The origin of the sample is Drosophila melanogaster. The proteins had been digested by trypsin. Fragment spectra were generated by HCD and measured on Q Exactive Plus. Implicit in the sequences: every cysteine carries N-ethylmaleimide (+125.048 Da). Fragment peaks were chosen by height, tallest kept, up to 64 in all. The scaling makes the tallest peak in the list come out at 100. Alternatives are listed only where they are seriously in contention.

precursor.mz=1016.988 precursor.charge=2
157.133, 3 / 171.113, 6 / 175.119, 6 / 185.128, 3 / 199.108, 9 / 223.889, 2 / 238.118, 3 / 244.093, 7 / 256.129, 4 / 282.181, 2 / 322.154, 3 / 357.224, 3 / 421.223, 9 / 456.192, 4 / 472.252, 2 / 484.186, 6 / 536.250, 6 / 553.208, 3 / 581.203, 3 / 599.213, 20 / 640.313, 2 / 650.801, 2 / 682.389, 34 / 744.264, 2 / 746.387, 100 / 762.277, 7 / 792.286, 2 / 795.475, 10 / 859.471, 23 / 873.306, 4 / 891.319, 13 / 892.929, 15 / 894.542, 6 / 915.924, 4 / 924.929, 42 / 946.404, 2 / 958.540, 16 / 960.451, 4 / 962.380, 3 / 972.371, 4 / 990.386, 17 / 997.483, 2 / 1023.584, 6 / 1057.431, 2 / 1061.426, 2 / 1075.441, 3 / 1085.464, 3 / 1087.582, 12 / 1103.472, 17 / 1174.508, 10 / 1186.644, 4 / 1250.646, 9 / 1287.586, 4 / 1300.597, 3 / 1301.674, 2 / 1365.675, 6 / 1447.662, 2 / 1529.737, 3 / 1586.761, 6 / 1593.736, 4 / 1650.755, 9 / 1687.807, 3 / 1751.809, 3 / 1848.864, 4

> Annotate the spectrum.
| m/z | ion |
|---|---|
| 175.119 | y1 |
| 322.154 | y2 |
| 421.223 | y3 |
| 536.250 | y4 |
| 746.387 | y6 |
| 859.471 | y7 |
| 958.540 | y8 |
| 1087.582 | y9 |
| 1250.646 | y10 |
| 1365.675 | y11 |
| 1593.736 | y12 |
| 1650.755 | y13 |
| 1751.809 | y14 |
| 1848.864 | y15 |
| 924.929 | y15^2+ |
| 960.451 | y16^2+ |
| 185.128 | b2 |
| 282.181 | b3 |
| 946.404 | b8 |
| 1075.441 | b9 |
| 1174.508 | b10 |
| 1287.586 | b11 |
| 357.224 | y3-CH4SO |
| 472.252 | y4-CH4SO |
| 682.389 | y6-CH4SO |
| 795.475 | y7-CH4SO |
| 894.542 | y8-CH4SO |
| 1023.584 | y9-CH4SO |
| 1186.644 | y10-CH4SO |
| 1301.674 | y11-CH4SO |
| 1529.737 | y12-CH4SO |
| 1586.761 | y13-CH4SO |
| 1687.807 | y14-CH4SO |
| 892.929 | y15-CH4SO^2+ |
| 915.924 | y15-H2O^2+ |
| 1057.431 | b9-H2O |
| 157.133 | a2 |
| 171.113 | int. PT-CO |
| 199.108 | int. PT |
| 238.118 | int. PTG-H2O |
| 256.129 | int. PTG |
| 484.186 | int. PTGC |
| 599.213 | int. PTGCD |
| 762.277 | int. PTGCDY |

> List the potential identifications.
LAPTGCDYEVIPIDVM[+15.9949]R [high]

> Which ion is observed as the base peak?
The ion at m/z 746.387 is y6, corresponding to the last 6 residues (PIDVMR), charge 1+.